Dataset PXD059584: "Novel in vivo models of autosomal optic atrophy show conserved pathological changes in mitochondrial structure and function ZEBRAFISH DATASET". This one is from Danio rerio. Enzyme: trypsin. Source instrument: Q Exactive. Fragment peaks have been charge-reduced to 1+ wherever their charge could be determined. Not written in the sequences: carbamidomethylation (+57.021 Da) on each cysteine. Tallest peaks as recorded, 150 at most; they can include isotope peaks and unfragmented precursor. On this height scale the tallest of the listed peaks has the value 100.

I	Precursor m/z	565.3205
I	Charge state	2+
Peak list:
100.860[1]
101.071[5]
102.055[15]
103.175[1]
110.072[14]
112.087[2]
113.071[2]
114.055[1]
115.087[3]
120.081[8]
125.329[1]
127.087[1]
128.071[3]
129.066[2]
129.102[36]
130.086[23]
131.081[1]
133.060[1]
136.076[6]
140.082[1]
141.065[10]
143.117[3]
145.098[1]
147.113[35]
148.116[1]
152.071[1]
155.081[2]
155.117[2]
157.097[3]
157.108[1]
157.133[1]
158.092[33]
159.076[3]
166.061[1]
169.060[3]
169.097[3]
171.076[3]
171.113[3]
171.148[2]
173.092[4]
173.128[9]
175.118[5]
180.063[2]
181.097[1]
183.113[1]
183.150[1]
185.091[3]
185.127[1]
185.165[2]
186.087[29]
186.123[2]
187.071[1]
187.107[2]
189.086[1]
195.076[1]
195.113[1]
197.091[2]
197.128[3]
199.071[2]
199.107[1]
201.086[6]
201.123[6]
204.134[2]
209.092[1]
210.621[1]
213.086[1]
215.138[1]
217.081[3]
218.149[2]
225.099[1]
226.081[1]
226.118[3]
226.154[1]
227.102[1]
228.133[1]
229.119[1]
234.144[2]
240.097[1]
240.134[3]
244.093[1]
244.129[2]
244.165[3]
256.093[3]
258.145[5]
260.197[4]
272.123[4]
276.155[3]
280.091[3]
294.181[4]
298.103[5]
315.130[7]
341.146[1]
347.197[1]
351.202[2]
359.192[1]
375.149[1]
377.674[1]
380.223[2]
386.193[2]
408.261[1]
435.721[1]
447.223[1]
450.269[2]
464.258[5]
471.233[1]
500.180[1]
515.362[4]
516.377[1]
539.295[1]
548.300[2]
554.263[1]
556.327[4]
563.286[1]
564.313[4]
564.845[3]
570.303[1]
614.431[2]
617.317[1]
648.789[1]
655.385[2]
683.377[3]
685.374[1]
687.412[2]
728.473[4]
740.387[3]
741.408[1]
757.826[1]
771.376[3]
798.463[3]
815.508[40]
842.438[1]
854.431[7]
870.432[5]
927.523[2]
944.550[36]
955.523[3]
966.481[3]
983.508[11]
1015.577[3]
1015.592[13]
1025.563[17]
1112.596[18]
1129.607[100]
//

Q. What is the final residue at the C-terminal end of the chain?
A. Residue: lysine (K).

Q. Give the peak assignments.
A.
815.508 → y7
944.550 → y8
129.102 → y1-H2O
147.113 → y1
158.092 → a2
186.087 → b2
130.086 → y1-NH3
102.055 → imm E
1015.592 → y9
983.508 → b9
315.130 → b3
464.258 → y8-NH3(2+)
298.103 → b3-NH3
870.432 → b8
260.197 → y2
728.473 → y6
515.362 → y4
169.060 → b2-NH3
966.481 → b9-NH3
771.376 → b7
386.193 → b7(2+)
927.523 → y8-NH3
112.087 → imm R-NH3
614.431 → y5
148.116 → y1 M+1
408.261 → y7(2+)
435.721 → b8(2+)
377.674 → b7-NH3(2+)

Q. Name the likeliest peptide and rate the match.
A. NAESNVRVIK 99%

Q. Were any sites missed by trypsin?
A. No cut occurred after R7, so the count is 1.